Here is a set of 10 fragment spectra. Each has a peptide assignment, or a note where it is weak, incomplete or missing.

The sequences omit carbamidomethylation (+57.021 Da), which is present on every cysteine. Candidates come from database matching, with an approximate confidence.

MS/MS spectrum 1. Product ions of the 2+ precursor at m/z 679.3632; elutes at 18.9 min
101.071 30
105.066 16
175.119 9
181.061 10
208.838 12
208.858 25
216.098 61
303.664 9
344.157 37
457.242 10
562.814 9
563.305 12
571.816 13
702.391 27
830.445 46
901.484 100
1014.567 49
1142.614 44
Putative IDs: {"SQQLAQQEAAKR": "99%"}
Explained intensity: 86%; Residues the ladder does not order: S1-Q2, Q7-K11
Fragment annotation: 175.119 [y1], 702.391 [y6], 830.445 [y7], 901.484 [y8], 1014.567 [y9], 1142.614 [y10], 571.816 [y10++], 216.098 [b2], 344.157 [b3], 457.242 [b4], 562.814 [y10-H2O++], 563.305 [y10-NH3++], 101.071 [imm. Q]

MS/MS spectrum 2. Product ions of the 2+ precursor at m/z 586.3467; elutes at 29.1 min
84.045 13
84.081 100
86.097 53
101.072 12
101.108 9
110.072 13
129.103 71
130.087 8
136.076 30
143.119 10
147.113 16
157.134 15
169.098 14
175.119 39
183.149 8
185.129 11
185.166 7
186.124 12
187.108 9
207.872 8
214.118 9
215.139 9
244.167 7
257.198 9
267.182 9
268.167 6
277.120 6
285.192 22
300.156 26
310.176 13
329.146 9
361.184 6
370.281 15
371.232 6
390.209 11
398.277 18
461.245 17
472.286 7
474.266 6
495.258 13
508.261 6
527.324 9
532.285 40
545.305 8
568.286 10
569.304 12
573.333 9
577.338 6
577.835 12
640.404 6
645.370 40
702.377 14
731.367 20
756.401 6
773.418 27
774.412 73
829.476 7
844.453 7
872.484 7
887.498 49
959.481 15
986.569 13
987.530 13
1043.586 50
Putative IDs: {"KGVIELAAGASR": "99%"}
Explained intensity: 59%; Residues the ladder does not order: G9-S11
Fragment annotation: 175.119 [y1], 390.209 [y4], 461.245 [y5], 532.285 [y6], 645.370 [y7], 774.412 [y8], 887.498 [y9], 986.569 [y10], 1043.586 [y11], 186.124 [b2], 285.192 [b3], 398.277 [b4], 527.324 [b5], 640.404 [b6], 756.401 [y8-H2O], 169.098 [b2-NH3], 267.182 [b3-H2O], 268.167 [b3-NH3], 101.108 [a1], 257.198 [a3], 370.281 [a4], 577.338 [precursor-H2O++], 577.835 [precursor-NH3++], 157.134 [LA-CO internal], 185.129 [LA internal], 84.045 [imm. E-H2O], 84.081 [imm. K-NH3], 86.097 [imm. L/I]

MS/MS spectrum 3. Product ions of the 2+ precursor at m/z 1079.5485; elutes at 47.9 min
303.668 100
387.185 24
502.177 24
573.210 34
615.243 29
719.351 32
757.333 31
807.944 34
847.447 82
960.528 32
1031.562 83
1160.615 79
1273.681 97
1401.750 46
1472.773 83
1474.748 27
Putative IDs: {"LADDEAAAQLEAIKNSIEEK": "90%"}
Explained intensity: 74%; Residues the ladder does not order: L1-E5, N15-K20
Fragment annotation: 719.351 [y6], 847.447 [y7], 960.528 [y8], 1031.562 [y9], 1160.615 [y10], 1273.681 [y11], 1401.750 [y12], 1472.773 [y13], 807.944 [y15++], 757.333 [b8], 387.185 [y3-H2O]

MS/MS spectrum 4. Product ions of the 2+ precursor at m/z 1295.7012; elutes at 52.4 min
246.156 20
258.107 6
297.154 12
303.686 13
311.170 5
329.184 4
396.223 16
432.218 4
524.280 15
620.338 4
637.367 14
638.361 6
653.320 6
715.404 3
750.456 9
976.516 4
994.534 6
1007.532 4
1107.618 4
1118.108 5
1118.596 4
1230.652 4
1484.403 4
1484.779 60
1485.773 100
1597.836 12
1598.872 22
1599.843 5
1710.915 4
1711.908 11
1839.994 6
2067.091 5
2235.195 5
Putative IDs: {"EAGVPAGAVQLLPGTGETVGAALVADAR": "90%"}
Explained intensity: 66%; Residues the ladder does not order: E1-G3, V4-A8, V9-Q10, P13-A21, A22-V24, A25-D26, A27-R28
Fragment annotation: 246.156 [y2], 432.218 [y4], 715.404 [y7], 1484.779 [y16], 1597.836 [y17], 1710.915 [y18], 258.107 [b3], 653.320 [b8], 976.516 [b11-NH3], 297.154 [PAGA internal], 396.223 [PAGAV internal], 524.280 [PAGAVQ internal], 1485.773 [y16 isotope]

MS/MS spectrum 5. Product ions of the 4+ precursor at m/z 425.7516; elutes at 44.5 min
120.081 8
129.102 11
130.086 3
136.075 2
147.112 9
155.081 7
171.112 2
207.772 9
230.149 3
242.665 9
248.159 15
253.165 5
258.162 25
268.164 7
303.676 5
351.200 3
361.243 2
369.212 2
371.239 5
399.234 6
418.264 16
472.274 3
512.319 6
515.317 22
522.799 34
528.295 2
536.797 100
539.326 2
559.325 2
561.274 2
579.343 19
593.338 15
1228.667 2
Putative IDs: {"IREIAFRGEIPGLTK": "99%"}
Explained intensity: 76%; Residues the ladder does not order: I1-E3, F6-G8
Fragment annotation: 147.112 [y1], 248.159 [y2], 361.243 [y3], 418.264 [y4], 515.317 [y5], 258.162 [y5++], 559.325 [y10++], 399.234 [b3], 512.319 [b4], 472.274 [b8++], 536.797 [b9++], 593.338 [b10++], 129.102 [y1-H2O], 130.086 [y1-NH3], 230.149 [y2-H2O], 253.165 [b2-NH3], 371.239 [a3], 155.081 [PG internal], 171.112 [GL internal], 268.164 [IPG internal], 369.212 [PGLT internal], 120.081 [imm. F]

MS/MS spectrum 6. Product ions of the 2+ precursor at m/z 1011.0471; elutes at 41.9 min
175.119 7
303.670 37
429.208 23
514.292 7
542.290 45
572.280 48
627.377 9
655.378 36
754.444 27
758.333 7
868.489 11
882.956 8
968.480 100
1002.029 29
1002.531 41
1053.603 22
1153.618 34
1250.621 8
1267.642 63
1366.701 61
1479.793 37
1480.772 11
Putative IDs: {"AGKGDIIVNGKPIADYFSR": "99%"}
Explained intensity: 86%; Residues the ladder does not order: A1-K3, G4-D5, G10-K11, P12-D15, Y16-S18
Fragment annotation: 175.119 [y1], 572.280 [y4], 968.480 [y8], 1267.642 [y11], 1366.701 [y12], 1479.793 [y13], 882.956 [y16++], 429.208 [b5], 542.290 [b6], 655.378 [b7], 754.444 [b8], 868.489 [b9], 1053.603 [b11], 1250.621 [y11-NH3], 627.377 [a7], 1002.029 [precursor-H2O++], 1002.531 [precursor-NH3++]

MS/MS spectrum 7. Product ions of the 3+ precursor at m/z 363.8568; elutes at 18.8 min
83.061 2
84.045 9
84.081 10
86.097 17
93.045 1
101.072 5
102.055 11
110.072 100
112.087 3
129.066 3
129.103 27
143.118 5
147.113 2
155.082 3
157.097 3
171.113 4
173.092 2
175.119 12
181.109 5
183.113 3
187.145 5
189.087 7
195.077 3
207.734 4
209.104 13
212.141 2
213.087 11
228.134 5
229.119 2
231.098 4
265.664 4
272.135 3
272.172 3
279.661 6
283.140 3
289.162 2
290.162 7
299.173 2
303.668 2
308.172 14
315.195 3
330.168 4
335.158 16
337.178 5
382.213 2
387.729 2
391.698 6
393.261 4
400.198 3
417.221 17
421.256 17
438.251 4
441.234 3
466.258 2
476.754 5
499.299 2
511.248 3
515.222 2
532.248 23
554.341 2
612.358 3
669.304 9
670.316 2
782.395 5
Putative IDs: {"HAVLHDQNR": "99%"}
Explained intensity: 68%; Residues the ladder does not order: none
Fragment annotation: 175.119 [y1], 289.162 [y2], 417.221 [y3], 532.248 [y4], 669.304 [y5], 335.158 [y5++], 782.395 [y6], 391.698 [y6++], 441.234 [y7++], 476.754 [y8++], 209.104 [b2], 308.172 [b3], 421.256 [b4], 279.661 [b5++], 337.178 [b6++], 272.135 [y2-NH3], 400.198 [y3-NH3], 515.222 [y4-NH3], 290.162 [b3-H2O], 181.109 [a2], 393.261 [a4], 143.118 [AV-CO internal], 171.113 [AV internal], 84.045 [imm. Q-NH3], 86.097 [imm. L/I], 101.072 [imm. Q], 110.072 [imm. H], 112.087 [imm. R-NH3]

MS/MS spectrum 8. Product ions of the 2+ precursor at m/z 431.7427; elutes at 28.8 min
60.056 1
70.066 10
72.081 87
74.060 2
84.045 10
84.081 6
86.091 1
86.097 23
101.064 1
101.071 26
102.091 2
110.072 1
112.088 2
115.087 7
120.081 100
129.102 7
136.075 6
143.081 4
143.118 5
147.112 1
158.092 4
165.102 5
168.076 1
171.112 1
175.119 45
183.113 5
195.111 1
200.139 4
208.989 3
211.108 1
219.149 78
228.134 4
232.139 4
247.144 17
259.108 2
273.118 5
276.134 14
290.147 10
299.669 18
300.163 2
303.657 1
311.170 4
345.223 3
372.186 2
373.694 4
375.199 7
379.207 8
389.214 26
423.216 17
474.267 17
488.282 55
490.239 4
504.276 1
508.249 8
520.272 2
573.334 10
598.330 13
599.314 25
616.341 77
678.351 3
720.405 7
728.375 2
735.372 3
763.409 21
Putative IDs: {"VFQVVDR": "99%"}
Explained intensity: 80%; Residues the ladder does not order: none
Fragment annotation: 175.119 [y1], 290.147 [y2], 389.214 [y3], 488.282 [y4], 616.341 [y5], 763.409 [y6], 247.144 [b2], 375.199 [b3], 474.267 [b4], 573.334 [b5], 158.092 [y1-NH3], 273.118 [y2-NH3], 372.186 [y3-NH3], 598.330 [y5-H2O], 599.314 [y5-NH3], 299.669 [y5-H2O++], 300.163 [y5-NH3++], 373.694 [y6-NH3++], 219.149 [a2], 200.139 [QV-CO internal], 228.134 [QV internal], 276.134 [FQ internal], 72.081 [imm. V], 84.045 [imm. Q-NH3], 101.071 [imm. Q], 112.088 [imm. R-NH3], 120.081 [imm. F]

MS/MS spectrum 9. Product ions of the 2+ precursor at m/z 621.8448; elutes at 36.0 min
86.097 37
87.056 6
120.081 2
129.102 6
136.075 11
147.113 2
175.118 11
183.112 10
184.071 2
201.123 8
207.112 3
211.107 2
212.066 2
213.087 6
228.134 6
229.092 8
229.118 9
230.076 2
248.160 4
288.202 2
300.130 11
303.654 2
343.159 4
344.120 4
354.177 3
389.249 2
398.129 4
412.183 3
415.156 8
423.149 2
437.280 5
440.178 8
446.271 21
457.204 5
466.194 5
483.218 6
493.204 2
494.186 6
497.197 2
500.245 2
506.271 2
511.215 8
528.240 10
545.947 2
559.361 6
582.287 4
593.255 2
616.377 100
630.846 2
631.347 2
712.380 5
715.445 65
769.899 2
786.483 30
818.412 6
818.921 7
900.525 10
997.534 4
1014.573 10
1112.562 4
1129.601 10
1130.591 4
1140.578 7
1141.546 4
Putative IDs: {"IMPDAVRVWR": "70%", "another sequence or form": "30%"}
Fragment annotation: 175.118 [y1], 616.377 [y4], 715.445 [y5], 786.483 [y6], 1129.601 [y9], 457.204 [b4], 528.240 [b5], 1112.562 [y9-NH3], 213.087 [PD internal], 86.097 [imm. L/I]

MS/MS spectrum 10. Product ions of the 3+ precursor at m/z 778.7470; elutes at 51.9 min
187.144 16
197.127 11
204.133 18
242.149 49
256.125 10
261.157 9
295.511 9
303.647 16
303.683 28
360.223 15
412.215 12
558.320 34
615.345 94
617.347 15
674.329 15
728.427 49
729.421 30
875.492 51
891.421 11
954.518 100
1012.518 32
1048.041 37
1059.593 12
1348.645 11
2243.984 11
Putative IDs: {"AGLADPNRPYGSFLFLGPTGVGK": "90%"}
Explained intensity: 48%; Residues the ladder does not order: A1-L3, A4-L14, P18-T19, G20-V21, G22-K23
Fragment annotation: 204.133 [y2], 360.223 [y4], 558.320 [y6], 615.345 [y7], 728.427 [y8], 875.492 [y9], 242.149 [b3], 261.157 [FL internal], 412.215 [PTGVG internal]

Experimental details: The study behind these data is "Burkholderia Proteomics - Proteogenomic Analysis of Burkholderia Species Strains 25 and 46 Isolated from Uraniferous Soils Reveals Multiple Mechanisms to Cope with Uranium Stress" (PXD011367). The sample material stems from Burkholderia sp. H5.7(2011). Sample details: strain: SRS-46; genome: SAMN08567954; material: cells; treatment: uranyl nitrate; dose: 1000 µM uranium; time: 1 day; medium: 4 M medium with 0.04% yeast extract. The proteins underwent trypsin digestion. Instrument for these spectra: Q Exactive.